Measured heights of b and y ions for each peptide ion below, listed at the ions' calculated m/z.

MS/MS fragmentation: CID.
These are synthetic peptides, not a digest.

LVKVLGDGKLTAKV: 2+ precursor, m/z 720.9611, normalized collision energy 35
213.1598:8 [b2]
246.1812:47 [y2]
317.2183:33 [y3]
341.2547:94 [b3]
363.2314:4 [b7^2]
416.2504:24 [y8^2]
418.2660:66 [y4]
440.3231:334 [b4]
501.3031:33 [y10^2]
512.3317:12 [b10^2]
531.3501:78 [y5]
550.8373:15 [y11^2]
553.4072:249 [b5]
562.8555:17 [b11^2]
598.3741:97 [b12^2]
610.4286:85 [b6]
614.8848:586 [y12^2]
659.4450:40 [y6]
662.4216:1000 [b13^2]
664.4190:83 [y13^2]
716.4665:4 [y7]
725.4556:34 [b7]
782.4771:16 [b8]
831.4935:87 [y8]
888.5149:533 [y9]
910.5720:75 [b9]
1001.5990:551 [y10]
1023.6561:86 [b10]
1100.6674:301 [y11]
1124.7037:132 [b11]
1195.7408:180 [b12]
1228.7623:52 [y12]
1327.8308:3 [y13]

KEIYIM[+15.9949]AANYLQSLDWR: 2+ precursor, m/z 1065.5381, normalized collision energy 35
361.1983:1000 [y2]
371.2289:91 [b3]
476.2252:189 [y3]
534.2922:163 [b4]
589.3093:88 [y4]
607.2997:15 [b10^2]
633.3173:19 [y10^2]
647.3763:504 [b5]
676.3413:589 [y5]
742.3536:54 [y12^2]
771.3871:15 [b13^2]
794.4117:203 [b6]
798.8956:55 [y13^2]
804.3999:487 [y6]
865.4488:258 [b7]
880.4272:25 [y14^2]
885.4426:35 [b15^2]
917.4839:582 [y7]
936.4859:370 [b8]
978.4822:56 [b16^2]
1001.4906:302 [y16^2]
1050.5288:244 [b9]
1080.5472:441 [y8]
1194.5902:756 [y9]
1213.5922:204 [b10]
1265.6273:692 [y10]
1326.6763:328 [b11]
1336.6644:866 [y11]
1454.7349:309 [b12]
1483.6998:800 [y12]
1541.7668:78 [b13]
1596.7839:312 [y13]
1654.8510:188 [b14]
1759.8472:261 [y14]
1769.8778:862 [b15]
1872.9313:54 [y15]
1955.9572:67 [b16]

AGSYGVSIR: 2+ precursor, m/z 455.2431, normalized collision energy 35
129.0659:2 [b2]
175.1190:70 [y1]
216.0979:98 [b3]
288.2030:106 [y2]
347.6978:45 [y6^2]
375.2350:736 [y3]
379.1612:179 [b4]
391.2138:455 [y7^2]
419.7245:47 [y8^2]
436.1827:127 [b5]
474.3035:246 [y4]
531.3250:1000 [y5]
535.2511:247 [b6]
622.2831:61 [b7]
694.3882:286 [y6]
735.3672:39 [b8]
781.4203:129 [y7]
838.4418:31 [y8]

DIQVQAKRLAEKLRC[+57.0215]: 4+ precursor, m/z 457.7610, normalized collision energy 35
179.0485:2 [y1]
224.6205:3 [y3^2]
229.1183:31 [b2]
235.7953:1 [y5^3]
259.4743:1 [y6^3]
288.6679:2 [y4^2]
297.1690:1 [y7^3]
335.1496:3 [y2]
349.2027:1 [y8^3]
353.1892:1 [y5^2]
357.1768:12 [b3]
375.2242:1 [b10^3]
391.9010:4 [y9^3]
392.2216:4 [b7^2]
415.5800:11 [y10^3]
445.2498:7 [y7^2]
448.2337:10 [y3]
491.2890:235 [y12^3]
498.6315:2 [b13^3]
523.3004:5 [y8^2]
526.8142:1 [b9^2]
533.9752:1000 [y13^3]
550.6652:4 [b14^3]
571.6699:11 [y14^3]
576.3286:8 [y4]
584.3038:1 [b5]
587.3479:5 [y9^2]
622.8665:8 [y10^2]
626.8541:2 [b11^2]
655.3409:1 [b6]
686.8957:17 [y11^2]
690.9016:7 [b12^2]
705.3712:2 [y5]
736.4299:1 [y12^2]
747.4435:1 [b13^2]
776.4083:1 [y6]
783.4359:1 [b7]
825.4941:1 [b14^2]
889.4924:1 [y7]